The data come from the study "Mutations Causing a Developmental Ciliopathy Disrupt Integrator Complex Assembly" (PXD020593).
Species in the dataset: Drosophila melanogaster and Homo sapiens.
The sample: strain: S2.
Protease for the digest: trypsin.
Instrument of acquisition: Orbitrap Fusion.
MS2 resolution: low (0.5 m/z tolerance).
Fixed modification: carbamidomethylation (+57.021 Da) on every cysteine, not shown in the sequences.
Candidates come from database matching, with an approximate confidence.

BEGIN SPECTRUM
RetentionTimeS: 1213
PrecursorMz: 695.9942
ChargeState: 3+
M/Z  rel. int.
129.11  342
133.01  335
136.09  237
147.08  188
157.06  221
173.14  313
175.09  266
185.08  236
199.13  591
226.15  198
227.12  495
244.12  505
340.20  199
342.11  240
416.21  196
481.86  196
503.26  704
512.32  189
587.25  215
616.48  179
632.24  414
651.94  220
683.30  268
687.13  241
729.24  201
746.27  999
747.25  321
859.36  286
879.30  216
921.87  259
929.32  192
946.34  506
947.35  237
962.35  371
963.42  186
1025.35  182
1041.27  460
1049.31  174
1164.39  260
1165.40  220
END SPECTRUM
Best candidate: DQSESHLEDVSLNESIQR 0.99
Modified residues: none
Formula: C84H136N26O36
Calculated mass: 2084.9611 Da
Error: -0.1 ppm
Intensity explained: 49%
Neutral mass: 2084.961 Da
Fragment annotation:
| m/z | ion |
|---|---|
| 746.27 | y6 |
| 503.26 | y4 |
| 946.34 | y8 |
| 244.12 | b2 |
| 1041.27 | b9 |
| 632.24 | y5 |
| 747.25 | y6 isotope |
| 859.36 | y7 |
| 175.09 | y1 |
| 921.87 | y16 2+ |
| 947.35 | y8 isotope |
| 157.06 | y1-H2O |
| 729.24 | y6-NH3 |
| 416.21 | y3 |
| 929.32 | y8-NH3 |
| 512.32 | b9-H2O 2+ |